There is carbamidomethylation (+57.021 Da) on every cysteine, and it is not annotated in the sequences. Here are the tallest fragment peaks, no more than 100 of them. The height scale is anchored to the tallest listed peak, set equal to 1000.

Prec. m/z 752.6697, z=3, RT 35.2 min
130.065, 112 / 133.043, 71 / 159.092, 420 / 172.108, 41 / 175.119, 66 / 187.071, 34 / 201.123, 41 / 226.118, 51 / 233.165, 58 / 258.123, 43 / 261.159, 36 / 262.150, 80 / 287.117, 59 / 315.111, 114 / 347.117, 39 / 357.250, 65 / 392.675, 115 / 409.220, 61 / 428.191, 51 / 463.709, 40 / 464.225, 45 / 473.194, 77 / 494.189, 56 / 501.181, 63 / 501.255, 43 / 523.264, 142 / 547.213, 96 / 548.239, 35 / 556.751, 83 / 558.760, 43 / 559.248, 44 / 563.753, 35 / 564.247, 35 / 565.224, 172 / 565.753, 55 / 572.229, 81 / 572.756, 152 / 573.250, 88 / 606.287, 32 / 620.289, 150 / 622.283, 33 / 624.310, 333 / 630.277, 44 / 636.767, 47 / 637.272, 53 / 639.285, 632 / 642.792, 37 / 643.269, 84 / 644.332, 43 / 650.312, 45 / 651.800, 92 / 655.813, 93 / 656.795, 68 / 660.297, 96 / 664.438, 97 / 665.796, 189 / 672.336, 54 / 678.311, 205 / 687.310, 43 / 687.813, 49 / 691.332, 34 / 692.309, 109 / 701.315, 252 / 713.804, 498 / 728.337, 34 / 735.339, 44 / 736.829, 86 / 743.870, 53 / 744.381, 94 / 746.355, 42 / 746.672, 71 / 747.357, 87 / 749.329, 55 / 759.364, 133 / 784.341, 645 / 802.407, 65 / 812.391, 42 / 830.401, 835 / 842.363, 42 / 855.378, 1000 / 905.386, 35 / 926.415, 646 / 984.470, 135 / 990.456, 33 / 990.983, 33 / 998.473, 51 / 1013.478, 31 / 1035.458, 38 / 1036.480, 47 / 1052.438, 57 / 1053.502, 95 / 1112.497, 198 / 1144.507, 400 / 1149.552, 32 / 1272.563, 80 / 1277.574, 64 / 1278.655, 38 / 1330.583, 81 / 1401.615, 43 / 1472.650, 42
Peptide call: ADSERLSAPGCWAACTNFSR
ID confidence: 99%
Modifications: only the fixed ones | Molecular formula: C93H142N30O32S2
Assignments: 855.378 [y7]; 830.401 [b8]; 926.415 [y8]; 784.341 [y6]; 713.804 [y12++]; 159.092 [imm W]; 1144.507 [b11]; 624.310 [y5]; 701.315 [b13++]; 1112.497 [y9]; 665.796 [b12++]; 572.756 [b11++]; 523.264 [y4]; 984.470 [b10]; 759.364 [b7]; 392.675 [y6++]; 315.111 [int. PGC]; 692.309 [b13-H2O++]; 736.829 [b14++]; 643.269 [int. PGCWAA]; 556.751 [y9++]; 572.229 [int. PGCWA]; 1330.583 [b12]; 262.150 [y2]; 133.043 [imm C(cam)]; 746.672 [precursor-H2O+++]; 656.795 [b12-H2O++]; 175.119 [y1]; 802.407 [a8]; 409.220 [y3]; 749.329 [y13++]; 672.336 [b6]; 637.272 [y10++ isotope]; 226.118 [int. APG]; 428.191 [y7++]; 636.767 [y10++]; 464.225 [b9++]; 559.248 [b5]; 258.123 [int. WA]; 644.332 [a6]; 1401.615 [b13]; 812.391 [b8-H2O]; 1472.650 [b14]; 201.123 [int. LS]; 463.709 [y8++]; 347.117 [int. CW]; 1035.458 [y18++]; 564.247 [b11-NH3++]; 548.239 [y9-NH3++]; 563.753 [b11-H2O++]; 187.071 [b2]

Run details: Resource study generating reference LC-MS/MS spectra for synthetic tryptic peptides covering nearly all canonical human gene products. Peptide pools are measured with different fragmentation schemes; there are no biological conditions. Sample conditions: run type: standard. The spectra were recorded with HCD fragmentation. No biological sample was used; the peptides were synthesised.